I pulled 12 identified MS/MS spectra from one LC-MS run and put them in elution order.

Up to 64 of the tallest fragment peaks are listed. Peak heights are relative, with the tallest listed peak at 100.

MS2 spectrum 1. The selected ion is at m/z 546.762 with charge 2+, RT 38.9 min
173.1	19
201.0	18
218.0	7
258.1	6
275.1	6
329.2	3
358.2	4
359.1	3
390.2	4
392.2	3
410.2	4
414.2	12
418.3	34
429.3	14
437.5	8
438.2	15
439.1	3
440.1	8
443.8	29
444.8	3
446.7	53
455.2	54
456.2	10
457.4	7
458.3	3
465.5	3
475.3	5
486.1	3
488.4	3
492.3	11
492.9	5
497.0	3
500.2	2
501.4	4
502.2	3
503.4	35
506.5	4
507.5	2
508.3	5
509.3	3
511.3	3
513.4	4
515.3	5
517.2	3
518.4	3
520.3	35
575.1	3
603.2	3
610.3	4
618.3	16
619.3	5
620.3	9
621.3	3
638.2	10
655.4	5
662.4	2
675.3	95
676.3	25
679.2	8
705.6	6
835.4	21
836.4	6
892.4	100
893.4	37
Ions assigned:
mz,ion
358.2,y4
455.2,y5 +P
618.3,y6 +Y
675.3,y7 +G
835.4,y8 +C[Carbamidomethyl]
892.4,y9 +G
446.7,y9++
503.4,y10++ +L
201.0,b2 +SL
258.1,b3 +G
475.3,b5 +C[Carbamidomethyl]G
638.2,b6 +Y
438.2,y5-NH3
620.3,b6-H2O
173.1,a2
390.2,a4
418.3,b4 or y8++
439.1,y5-NH3 isotope
456.2,y5 isotope
619.3,y6 isotope
621.3,b6-H2O isotope
676.3,y7 isotope
836.4,y8 isotope
893.4,y9 isotope
Sequence: SLGC[Carbamidomethyl]GYPGGPK (0.99)
Formula: C47H73N13O15S
Explained intensity: 71%
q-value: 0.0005
Protein: tRNA N6-adenosine threonylcarbamoyltransferase (tsaD, Q5ZZQ1)

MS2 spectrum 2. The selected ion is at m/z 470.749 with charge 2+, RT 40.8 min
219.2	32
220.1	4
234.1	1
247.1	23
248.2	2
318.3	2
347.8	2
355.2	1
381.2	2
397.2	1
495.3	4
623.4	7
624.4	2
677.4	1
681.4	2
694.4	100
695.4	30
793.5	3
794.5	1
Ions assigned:
mz,ion
381.2,y3 +FSK
495.3,y4 +N
623.4,y5 +Q
694.4,y6 +A
793.5,y7 +V
247.1,b2 +FV
318.3,b3 +A
219.2,a2
624.4,y5 isotope
695.4,y6 isotope
Sequence: FVAQNFSK (0.99)
Formula: C44H65N11O12
Explained intensity: 93%
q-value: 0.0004
Protein: CTP synthase (glutamine hydrolyzing) (pyrG, Q601V1)

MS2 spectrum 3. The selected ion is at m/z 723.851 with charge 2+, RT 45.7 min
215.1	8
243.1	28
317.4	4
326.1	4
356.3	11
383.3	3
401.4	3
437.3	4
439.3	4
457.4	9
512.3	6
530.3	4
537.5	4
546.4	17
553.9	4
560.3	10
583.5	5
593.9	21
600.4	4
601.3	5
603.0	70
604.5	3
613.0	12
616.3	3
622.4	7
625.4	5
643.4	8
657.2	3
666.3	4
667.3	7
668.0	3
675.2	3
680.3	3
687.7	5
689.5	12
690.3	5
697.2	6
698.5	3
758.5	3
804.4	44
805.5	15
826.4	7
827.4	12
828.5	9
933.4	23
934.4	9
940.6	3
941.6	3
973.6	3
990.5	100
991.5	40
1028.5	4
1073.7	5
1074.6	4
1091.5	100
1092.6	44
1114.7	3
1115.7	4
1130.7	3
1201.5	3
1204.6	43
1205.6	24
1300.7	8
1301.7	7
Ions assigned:
mz,ion
560.3,y5
689.5,y6 +E
804.4,y7 +D
933.4,y8 +E
990.5,y9 +G
1091.5,y10 +T
546.4,y10++
1204.6,y11 +I
603.0,y11++
243.1,b2 +IE
356.3,b3 +I
457.4,b4 +T
643.4,b6 +GE
758.5,b7 +D
1130.7,b10 +ENE
1201.5,b11 +A
1300.7,b12 +V
593.9,y11-H2O++
439.3,b4-H2O
625.4,b6-H2O
690.3,y6 isotope
805.5,y7 isotope
934.4,y8 isotope
991.5,y9 isotope
1092.6,y10 isotope
1205.6,y11 isotope
1301.7,b12 isotope
Sequence: IEITGEDENEAVK (0.99)
Formula: C60H99N15O26
Explained intensity: 79%
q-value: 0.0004
Protein: Phosphocarrier protein hpr (ptsH, Q5ZZS9)

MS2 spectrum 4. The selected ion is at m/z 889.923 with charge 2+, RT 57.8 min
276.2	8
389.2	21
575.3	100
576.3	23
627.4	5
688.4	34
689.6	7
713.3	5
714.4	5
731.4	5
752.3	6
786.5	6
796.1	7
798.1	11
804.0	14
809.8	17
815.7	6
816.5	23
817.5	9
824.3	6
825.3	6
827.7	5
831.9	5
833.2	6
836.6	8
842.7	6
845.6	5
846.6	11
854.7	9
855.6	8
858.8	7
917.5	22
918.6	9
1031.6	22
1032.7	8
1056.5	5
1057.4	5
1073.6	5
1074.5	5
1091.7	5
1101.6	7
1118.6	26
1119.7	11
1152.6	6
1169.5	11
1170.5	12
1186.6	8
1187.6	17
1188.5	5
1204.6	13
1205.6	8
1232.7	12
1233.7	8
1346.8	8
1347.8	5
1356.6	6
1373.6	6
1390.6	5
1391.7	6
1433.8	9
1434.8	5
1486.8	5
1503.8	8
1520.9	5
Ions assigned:
mz,ion
276.2,y2 +TR
389.2,y3 +I
575.3,y4 +W
688.4,y5 +I
816.5,y6 +Q
917.5,y7 +T
1031.6,y8 +N
1118.6,y9 +S
1232.7,y10 +N
1346.8,y11 +N
1433.8,y12 +S
1520.9,y13 +S
1204.6,b12
1390.6,b13 +W
1101.6,y9-NH3
731.4,b8-NH3
1073.6,b11-H2O
1186.6,b12-H2O
1187.6,b12-NH3
1373.6,b13-NH3
1486.8,b14-NH3
576.3,y4 isotope
689.6,y5 isotope
817.5,y6 isotope
918.6,y7 isotope
1032.7,y8 isotope
1119.7,y9 isotope
1188.5,b12-NH3 isotope
1205.6,b12 isotope
1233.7,y10 isotope
1347.8,y11 isotope
1434.8,y12 isotope
Sequence: NGSSSNNSNTQIWITR (0.99)
Formula: C72H115N25O28
Explained intensity: 66%
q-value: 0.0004
Protein: PB1 domain-containing protein (mhp683, Q5ZZM4)

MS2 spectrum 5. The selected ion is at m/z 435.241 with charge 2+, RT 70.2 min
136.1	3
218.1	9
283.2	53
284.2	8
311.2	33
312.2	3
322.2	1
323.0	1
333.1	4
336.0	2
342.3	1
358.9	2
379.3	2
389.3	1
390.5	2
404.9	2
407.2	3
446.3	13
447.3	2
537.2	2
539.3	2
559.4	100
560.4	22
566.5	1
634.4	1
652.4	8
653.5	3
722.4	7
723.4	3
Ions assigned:
mz,ion
218.1,y2 +AK
333.1,y3 +D
446.3,y4 +L
559.4,y5 +L
722.4,y6 +Y
311.2,b2 +FY
537.2,b4 +LL
652.4,b5 +D
723.4,b6 +A
407.2,b3-NH3
283.2,a2
136.1,imm. Y
447.3,y4 isotope
560.4,y5 isotope
653.5,b5 isotope
Sequence: FYLLDAK (0.99)
Formula: C43H64N8O11
Explained intensity: 90%
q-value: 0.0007
Protein: Nucleoside phosphorylase domain-containing protein (mhp473, Q600I2)

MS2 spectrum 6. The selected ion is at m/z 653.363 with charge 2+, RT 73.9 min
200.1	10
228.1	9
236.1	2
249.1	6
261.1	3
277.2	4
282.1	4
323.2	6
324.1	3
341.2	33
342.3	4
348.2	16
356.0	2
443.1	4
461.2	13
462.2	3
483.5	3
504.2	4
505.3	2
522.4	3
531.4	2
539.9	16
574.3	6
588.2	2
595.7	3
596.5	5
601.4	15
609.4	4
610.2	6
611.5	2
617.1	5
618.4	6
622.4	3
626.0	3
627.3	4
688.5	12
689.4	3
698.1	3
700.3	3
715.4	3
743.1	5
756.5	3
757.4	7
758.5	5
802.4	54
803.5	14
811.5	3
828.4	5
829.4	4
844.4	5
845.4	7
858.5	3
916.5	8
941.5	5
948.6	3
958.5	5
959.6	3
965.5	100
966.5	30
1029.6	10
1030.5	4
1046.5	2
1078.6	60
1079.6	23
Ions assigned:
mz,ion
261.1,y3 +GGK
348.2,y4 +S
461.2,y5 +I
574.3,y6 +I
688.5,y7 +N
802.4,y8 +N
965.5,y9 +Y
1078.6,y10 +L
539.9,y10++
228.1,b2 +NL
341.2,b3 +L
504.2,b4 +Y
618.4,b5 +N
845.4,b7 +NI
958.5,b8 +I
323.2,b3-H2O
601.4,b5-NH3
715.4,b6-NH3
828.4,b7-NH3
941.5,b8-NH3
200.1,a2
462.2,y5 isotope
689.4,y7 isotope
803.5,y8 isotope
959.6,b8 isotope
966.5,y9 isotope
1079.6,y10 isotope
Sequence: NLLYNNIISGGK (0.99)
Formula: C58H96N16O18
Explained intensity: 76%
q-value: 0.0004
Protein: DNA-directed RNA polymerase subunit beta (rpoB, Q5ZZS1)

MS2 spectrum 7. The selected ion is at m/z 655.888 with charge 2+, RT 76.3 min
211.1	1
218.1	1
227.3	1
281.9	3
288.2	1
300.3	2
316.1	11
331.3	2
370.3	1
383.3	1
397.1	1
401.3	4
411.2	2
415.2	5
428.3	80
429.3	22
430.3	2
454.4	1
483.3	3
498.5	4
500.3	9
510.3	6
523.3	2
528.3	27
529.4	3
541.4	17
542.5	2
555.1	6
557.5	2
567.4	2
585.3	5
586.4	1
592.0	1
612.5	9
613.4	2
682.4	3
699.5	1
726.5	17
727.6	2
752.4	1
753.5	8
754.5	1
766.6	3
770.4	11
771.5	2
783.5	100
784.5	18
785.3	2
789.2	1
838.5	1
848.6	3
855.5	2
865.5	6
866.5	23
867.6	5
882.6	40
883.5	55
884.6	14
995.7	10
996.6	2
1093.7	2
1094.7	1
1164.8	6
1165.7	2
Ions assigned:
mz,ion
331.3,y3 +LAK
428.3,y4 +P
541.4,y5 +L
612.5,y6 +A
726.5,y7 +N
783.5,y8 +G
882.6,y9 +V
995.7,y10 +L
498.5,y10++
555.1,y11++ +I
316.1,b3 +SDI
429.3,b4 +L
528.3,b5 +V
585.3,b6 +G
770.4,b8 +NA
883.5,b9 +L
1164.8,b12 +PLA
766.6,y8-NH3
411.2,b4-H2O
510.3,b5-H2O
567.4,b6-H2O
682.4,b7-NH3
753.5,b8-NH3
866.5,b9-NH3
401.3,a4
500.3,a5
855.5,a9
430.3,b4 isotope
529.4,b5 isotope
542.5,y5 isotope
586.4,b6 isotope
613.4,y6 isotope
727.6,y7 isotope
754.5,b8-NH3 isotope
771.5,b8 isotope
784.5,y8 isotope
867.6,b9-NH3 isotope
884.6,b9 isotope
996.6,y10 isotope
1165.7,b12 isotope
Sequence: SDILVGNALPLAK (0.99)
Formula: C59H103N15O18
Explained intensity: 92%
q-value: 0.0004
Protein: Large ribosomal subunit protein uL2 (rplB, Q601L2)

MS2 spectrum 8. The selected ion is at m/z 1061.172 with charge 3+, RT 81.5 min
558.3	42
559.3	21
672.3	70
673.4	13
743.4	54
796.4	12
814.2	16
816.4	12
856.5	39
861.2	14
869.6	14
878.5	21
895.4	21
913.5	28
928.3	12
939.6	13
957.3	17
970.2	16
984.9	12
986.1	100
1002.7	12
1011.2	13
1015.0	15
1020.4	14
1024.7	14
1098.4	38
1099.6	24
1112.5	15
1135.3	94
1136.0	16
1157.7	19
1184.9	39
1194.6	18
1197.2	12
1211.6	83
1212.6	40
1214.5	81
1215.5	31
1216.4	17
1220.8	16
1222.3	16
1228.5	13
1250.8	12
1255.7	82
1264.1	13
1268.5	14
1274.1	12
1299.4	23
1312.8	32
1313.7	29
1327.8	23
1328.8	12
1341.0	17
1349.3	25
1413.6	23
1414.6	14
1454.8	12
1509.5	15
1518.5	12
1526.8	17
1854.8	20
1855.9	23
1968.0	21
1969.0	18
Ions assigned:
mz,ion
558.3,y5
1157.7,y11
1214.5,y12 +G
1327.8,y13 +I
957.3,y19++
986.1,y20++ +G
1135.3,y23++ +GQI
1184.9,y24++ +V
1349.3,y27++ +EAE
814.2,b8
913.5,b9 +V
1211.6,b12 +GQI
1268.5,b13 +G
1454.8,b15 +GE
878.5,b18++ +EDG
1854.8,b19 +V
928.3,b19++
1968.0,b20 +I
984.9,b20++
1312.8,b27++
1518.5,b31++
796.4,b8-H2O
895.4,b9-H2O
1194.6,b12-NH3
1250.8,b13-H2O
869.6,b18-H2O++
1098.4,b11 or b23++
559.3,y5 isotope
1212.6,b12 isotope
1215.5,y12 isotope
1328.8,y13 isotope
1855.9,b19 isotope
1969.0,b20 isotope
Sequence: VNATVEAEVGQIGGEEDGVIGNGEIADPENAK (0.90)
Formula: C132H213N37O54
Explained intensity: 59%
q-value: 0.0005

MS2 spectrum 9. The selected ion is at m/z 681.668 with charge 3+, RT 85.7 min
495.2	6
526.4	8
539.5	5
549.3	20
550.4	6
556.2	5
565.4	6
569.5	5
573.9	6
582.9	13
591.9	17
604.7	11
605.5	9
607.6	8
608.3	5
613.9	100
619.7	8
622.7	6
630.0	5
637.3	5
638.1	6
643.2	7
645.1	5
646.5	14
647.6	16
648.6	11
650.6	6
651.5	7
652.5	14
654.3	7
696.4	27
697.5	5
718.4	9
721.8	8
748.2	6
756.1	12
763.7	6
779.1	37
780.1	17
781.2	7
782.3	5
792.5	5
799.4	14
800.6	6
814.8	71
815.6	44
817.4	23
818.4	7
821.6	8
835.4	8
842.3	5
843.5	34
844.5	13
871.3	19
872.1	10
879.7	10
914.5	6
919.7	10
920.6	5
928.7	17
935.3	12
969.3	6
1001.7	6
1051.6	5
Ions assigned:
mz,ion
549.3,y4
696.4,y5 +F
843.5,y6 +F
1001.7,y8 +SA
613.9,y10++ +PQ
756.1,y13++ +GQV
718.4,b7
817.4,b8 +V
821.6,b15++
935.3,b17++ +QV
799.4,b8-H2O
591.9,b12-H2O++
550.4,y4 isotope
697.5,y5 isotope
800.6,b8-H2O isotope
818.4,b8 isotope
844.5,y6 isotope
Sequence: ETSSQGQVPQSAFFFQVR (0.90)
Formula: C91H135N25O29
Explained intensity: 38%
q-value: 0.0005
Protein: P146 adhesin like-protein, p97 paralog (p146, Q5ZZM3)

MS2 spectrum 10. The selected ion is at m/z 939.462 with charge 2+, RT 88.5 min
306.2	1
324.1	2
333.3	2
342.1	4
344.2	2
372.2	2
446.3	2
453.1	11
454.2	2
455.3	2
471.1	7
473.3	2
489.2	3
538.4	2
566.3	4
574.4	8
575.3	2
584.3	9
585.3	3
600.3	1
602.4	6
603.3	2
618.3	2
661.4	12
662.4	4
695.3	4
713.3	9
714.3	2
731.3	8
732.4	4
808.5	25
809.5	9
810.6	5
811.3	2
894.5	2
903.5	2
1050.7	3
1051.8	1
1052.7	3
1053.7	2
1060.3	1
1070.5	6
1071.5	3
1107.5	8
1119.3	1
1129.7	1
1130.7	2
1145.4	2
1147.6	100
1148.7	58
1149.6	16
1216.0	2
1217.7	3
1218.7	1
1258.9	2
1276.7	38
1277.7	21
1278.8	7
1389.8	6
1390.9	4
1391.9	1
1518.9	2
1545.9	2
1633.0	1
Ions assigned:
mz,ion
333.3,y3 +SAR
446.3,y4 +L
574.4,y5 +Q
661.4,y6 +S
808.5,y7 +F
1050.7,y9 +EI
1147.6,y10 +P
1276.7,y11 +E
1389.8,y12 +I
489.2,b4
602.4,b5 +I
731.3,b6 +E
1070.5,b9 +PEI
1217.7,b10 +F
903.5,y8-H2O
1129.7,y10-H2O
342.1,b3-H2O
471.1,b4-H2O
584.3,b5-H2O
713.3,b6-H2O
575.3,y5 isotope
603.3,b5 isotope
662.4,y6 isotope
732.4,b6 isotope
809.5,y7 isotope
1051.8,y9 isotope
1071.5,b9 isotope
1148.7,y10 isotope
1218.7,b10 isotope
1277.7,y11 isotope
1390.9,y12 isotope
Sequence: EETEIEPEIFSQLSAR (0.99)
Formula: C81H128N20O31
Explained intensity: 78%
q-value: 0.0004
Protein: ribonucleoside-diphosphate reductase (nrdF, Q601P5)

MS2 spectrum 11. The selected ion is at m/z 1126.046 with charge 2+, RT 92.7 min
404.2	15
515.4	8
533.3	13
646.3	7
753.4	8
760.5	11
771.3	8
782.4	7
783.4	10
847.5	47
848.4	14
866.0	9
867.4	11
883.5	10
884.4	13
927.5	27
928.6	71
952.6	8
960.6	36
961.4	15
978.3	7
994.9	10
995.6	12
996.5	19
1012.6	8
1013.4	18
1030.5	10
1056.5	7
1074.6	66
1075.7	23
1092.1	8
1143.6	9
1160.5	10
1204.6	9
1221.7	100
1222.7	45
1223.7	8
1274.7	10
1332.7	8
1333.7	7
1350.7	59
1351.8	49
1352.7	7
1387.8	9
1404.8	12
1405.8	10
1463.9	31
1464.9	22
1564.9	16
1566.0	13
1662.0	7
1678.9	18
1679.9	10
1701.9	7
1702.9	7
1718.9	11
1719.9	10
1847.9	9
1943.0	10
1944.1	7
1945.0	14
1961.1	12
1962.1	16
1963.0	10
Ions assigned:
mz,ion
404.2,y4
533.3,y5 +E
646.3,y6 +L
760.5,y7 +N
847.5,y8 +S
960.6,y9 +L
1074.6,y10 +N
1221.7,y11 +F
1350.7,y12 +E
1463.9,y13 +L
1564.9,y14 +T
1678.9,y15 +N
1030.5,b9
1404.8,b12 +FNL
1718.9,b15 +SNL
1847.9,b16 +E
1961.1,b17 +I
515.4,y5-H2O
1056.5,y10-H2O
1204.6,y11-NH3
1332.7,y12-H2O
1662.0,y15-NH3
771.3,b7-NH3
883.5,b8-H2O
884.4,b8-NH3
1012.6,b9-H2O
1013.4,b9-NH3
1160.5,b10-NH3
1701.9,b15-NH3
1943.0,b17-H2O
848.4,y8 isotope
961.4,y9 isotope
1075.7,y10 isotope
1222.7,y11 isotope
1351.8,y12 isotope
1405.8,b12 isotope
1464.9,y13 isotope
1566.0,y14 isotope
1679.9,y15 isotope
1702.9,b15-NH3 isotope
1719.9,b15 isotope
1962.1,b17 isotope
Sequence: DNTNQNTLEFNLSNLEIGSK (0.99)
Formula: C94H151N27O37
Explained intensity: 74%
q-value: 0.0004
Protein: DUF1410 domain-containing protein (mhp446, Q600K9)

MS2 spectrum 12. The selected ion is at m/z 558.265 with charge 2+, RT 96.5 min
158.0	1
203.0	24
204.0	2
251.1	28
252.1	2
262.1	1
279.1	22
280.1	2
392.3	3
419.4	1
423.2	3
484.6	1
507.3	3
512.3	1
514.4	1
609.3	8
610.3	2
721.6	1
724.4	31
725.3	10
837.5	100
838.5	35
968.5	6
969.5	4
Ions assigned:
mz,ion
423.2,y3 +FEK
609.3,y4 +W
724.4,y5 +D
837.5,y6 +I
968.5,y7 +M
279.1,b2 +FM
392.3,b3 +I
507.3,b4 +D
251.1,a2
610.3,y4 isotope
725.3,y5 isotope
838.5,y6 isotope
Sequence: FMIDWFEK (0.99)
Formula: C55H74N10O13S
Explained intensity: 85%
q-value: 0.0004
Protein: Uncharacterized protein (mhp537, Q600B9)

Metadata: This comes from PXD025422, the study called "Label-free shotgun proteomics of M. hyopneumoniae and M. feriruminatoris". Organisms in this study: Mesomycoplasma hyopneumoniae 232 and Mycoplasma feriruminatoris. Experimental condition: strain: 232; material: cells; medium: Hayflick medium without glucose with 0.5% sodium pyruvate; time: 48 h growth. Digestion protease: trypsin. How were the spectra acquired? On LTQ Orbitrap Velos, using CID. Fragment masses are of low resolution, good to about 0.5 m/z.